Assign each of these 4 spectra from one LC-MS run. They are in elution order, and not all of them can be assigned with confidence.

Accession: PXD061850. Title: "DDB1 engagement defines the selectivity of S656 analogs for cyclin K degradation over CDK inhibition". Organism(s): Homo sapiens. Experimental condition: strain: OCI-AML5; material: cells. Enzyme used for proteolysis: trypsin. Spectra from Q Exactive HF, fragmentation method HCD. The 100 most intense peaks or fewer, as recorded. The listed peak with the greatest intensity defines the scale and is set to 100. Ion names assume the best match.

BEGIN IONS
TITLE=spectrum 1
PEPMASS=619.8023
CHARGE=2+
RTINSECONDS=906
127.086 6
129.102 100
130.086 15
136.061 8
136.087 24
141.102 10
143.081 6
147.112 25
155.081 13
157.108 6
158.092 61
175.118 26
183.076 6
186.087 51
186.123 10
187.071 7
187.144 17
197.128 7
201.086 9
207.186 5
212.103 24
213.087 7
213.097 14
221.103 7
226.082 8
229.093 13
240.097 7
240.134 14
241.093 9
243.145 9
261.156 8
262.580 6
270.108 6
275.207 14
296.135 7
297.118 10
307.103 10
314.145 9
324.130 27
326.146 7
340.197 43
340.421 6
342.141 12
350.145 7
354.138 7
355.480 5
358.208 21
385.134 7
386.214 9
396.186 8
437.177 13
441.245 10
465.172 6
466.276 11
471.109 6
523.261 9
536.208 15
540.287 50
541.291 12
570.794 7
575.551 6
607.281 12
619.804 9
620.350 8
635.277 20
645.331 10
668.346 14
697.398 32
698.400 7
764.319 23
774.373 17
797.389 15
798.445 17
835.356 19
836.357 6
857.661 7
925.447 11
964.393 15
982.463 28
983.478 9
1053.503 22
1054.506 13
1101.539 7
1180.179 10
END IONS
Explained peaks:
147.112	y1+
275.207	y2+
221.103	b2+
350.145	b3+
536.208	b5+
635.277	b6+
764.319	b7+
835.356	b8+
964.393	b9+
129.102	y1-H2O+
130.086	y1-NH3+
136.087	a1+
607.281	a6+
619.804	precursor++
836.357	b8+ M+1
Top hit: [+26.0157]-HGEEGVEAEKK [30%]

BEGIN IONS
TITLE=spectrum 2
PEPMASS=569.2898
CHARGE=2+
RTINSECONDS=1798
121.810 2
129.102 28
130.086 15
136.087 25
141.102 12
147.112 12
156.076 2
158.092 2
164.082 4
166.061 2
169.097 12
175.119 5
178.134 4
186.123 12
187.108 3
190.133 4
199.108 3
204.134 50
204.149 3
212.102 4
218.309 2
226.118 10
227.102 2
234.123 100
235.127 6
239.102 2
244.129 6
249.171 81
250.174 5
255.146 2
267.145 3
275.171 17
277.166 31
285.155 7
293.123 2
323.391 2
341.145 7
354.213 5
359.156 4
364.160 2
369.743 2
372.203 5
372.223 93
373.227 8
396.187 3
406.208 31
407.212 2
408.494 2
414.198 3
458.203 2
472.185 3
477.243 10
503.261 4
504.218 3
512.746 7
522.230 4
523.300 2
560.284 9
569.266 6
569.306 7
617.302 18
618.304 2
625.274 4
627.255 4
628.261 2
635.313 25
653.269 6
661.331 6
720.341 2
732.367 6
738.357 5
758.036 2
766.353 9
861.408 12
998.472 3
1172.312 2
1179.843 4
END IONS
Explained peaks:
147.112	y1+
204.134	y2+
275.171	y3+
372.223	y4+
503.261	y5+
560.284	y6+
661.331	y7+
732.367	y8+
861.408	y9+
998.472	y10+
277.166	b2+
406.208	b3+
477.243	b4+
635.313	b6+
766.353	b7+
129.102	y1-H2O+
130.086	y1-NH3+
186.123	y2-H2O+
187.108	y2-NH3+
354.213	y4-H2O+
617.302	b6-H2O+
249.171	a2+
738.357	a7+
141.102	internal-PA-CO
169.097	internal-PA
226.118	internal-PAG
359.156	internal-EATG
250.174	a2+ M+1
373.227	y4+ M+1
407.212	b3+ M+1
618.304	b6-H2O+ M+1
Top hit: [+26.0157]-IHEATGMPAGK [90%]
Precursor error: +0.2 ppm
Bond coverage: 10 of 10
Protein match: Splicing factor 3A subunit 1 (SF3A1, Q15459)
Order not fixed by the main ion series: none

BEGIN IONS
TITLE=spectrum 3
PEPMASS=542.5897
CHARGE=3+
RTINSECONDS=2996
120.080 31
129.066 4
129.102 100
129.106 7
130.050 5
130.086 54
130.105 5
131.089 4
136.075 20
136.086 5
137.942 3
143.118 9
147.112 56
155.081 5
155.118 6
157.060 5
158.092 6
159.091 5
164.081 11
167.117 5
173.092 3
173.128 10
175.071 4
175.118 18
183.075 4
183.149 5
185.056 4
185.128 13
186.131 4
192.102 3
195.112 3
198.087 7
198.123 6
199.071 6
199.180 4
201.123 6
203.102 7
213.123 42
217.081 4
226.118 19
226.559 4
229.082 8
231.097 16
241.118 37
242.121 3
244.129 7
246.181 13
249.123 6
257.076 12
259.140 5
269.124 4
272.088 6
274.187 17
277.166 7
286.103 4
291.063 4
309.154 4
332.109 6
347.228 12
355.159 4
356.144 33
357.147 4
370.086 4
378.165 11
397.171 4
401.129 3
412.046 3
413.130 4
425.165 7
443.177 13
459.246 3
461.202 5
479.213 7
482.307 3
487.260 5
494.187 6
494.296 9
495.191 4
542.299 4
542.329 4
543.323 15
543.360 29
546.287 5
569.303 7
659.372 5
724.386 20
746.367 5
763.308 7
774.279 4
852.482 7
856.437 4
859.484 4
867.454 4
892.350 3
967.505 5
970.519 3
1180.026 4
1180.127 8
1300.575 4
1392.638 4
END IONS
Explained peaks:
147.112	y1+
246.181	y2+
347.228	y3+
494.296	y4+
724.386	y6+
852.482	y7+
967.505	y8+
241.118	b2+
356.144	b3+
443.177	b4+
774.279	b7+
129.102	y1-H2O+
130.086	y1-NH3+
425.165	b4-H2O+
213.123	a2+
332.109	internal-SED
378.165	internal-TEF
479.213	internal-TEFT
120.080	immonium F
131.089	y1-NH3+ M+1
242.121	b2+ M+1
357.147	b3+ M+1
Top hit: [+26.0157]-VDDSSEDKTEFTVK [90%]
Precursor error: +0.3 ppm
Bond coverage: 10 of 13
Protein match: Alanine--tRNA ligase, cytoplasmic (AARS1, P49588)
Order not fixed by the main ion series: V1-D2, S5-E6, T9-E10

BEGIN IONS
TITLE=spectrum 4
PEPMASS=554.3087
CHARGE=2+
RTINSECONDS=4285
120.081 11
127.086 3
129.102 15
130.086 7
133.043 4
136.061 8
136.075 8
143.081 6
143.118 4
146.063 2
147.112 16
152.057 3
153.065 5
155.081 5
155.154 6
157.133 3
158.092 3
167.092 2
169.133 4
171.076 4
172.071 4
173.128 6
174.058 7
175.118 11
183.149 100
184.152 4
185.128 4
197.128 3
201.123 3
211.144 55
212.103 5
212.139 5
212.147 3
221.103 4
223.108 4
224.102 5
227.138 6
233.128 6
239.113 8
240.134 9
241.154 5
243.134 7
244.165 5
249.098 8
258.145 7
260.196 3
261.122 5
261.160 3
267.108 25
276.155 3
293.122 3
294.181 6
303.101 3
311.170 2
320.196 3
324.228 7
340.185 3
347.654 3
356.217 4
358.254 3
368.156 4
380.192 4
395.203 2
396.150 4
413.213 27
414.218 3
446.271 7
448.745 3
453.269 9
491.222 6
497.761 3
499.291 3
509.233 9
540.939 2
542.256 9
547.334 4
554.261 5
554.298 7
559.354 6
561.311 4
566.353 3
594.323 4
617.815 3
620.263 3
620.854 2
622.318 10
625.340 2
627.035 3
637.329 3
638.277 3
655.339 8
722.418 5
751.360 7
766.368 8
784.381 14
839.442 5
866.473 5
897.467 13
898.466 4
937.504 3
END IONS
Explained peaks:
147.112	y1+
276.155	y2+
413.213	y3+
542.256	y4+
655.339	y5+
784.381	y6+
897.467	y7+
211.144	b2+
324.228	b3+
453.269	b4+
566.353	b5+
129.102	y1-H2O+
130.086	y1-NH3+
258.145	y2-H2O+
395.203	y3-H2O+
637.329	y5-H2O+
766.368	y6-H2O+
183.149	a2+
157.133	internal-AL-CO
185.128	internal-AL
239.113	internal-EH-CO
243.134	internal-LE
249.098	internal-EH-H2O
267.108	internal-EH
356.217	internal-LEL
380.192	internal-LEH
396.150	internal-EHE
509.233	internal-ELEH
184.152	a2+ M+1
212.147	b2+ M+1
414.218	y3+ M+1
898.466	y7+ M+1
Top hit: [+26.0157]-LALELEHEK [80%]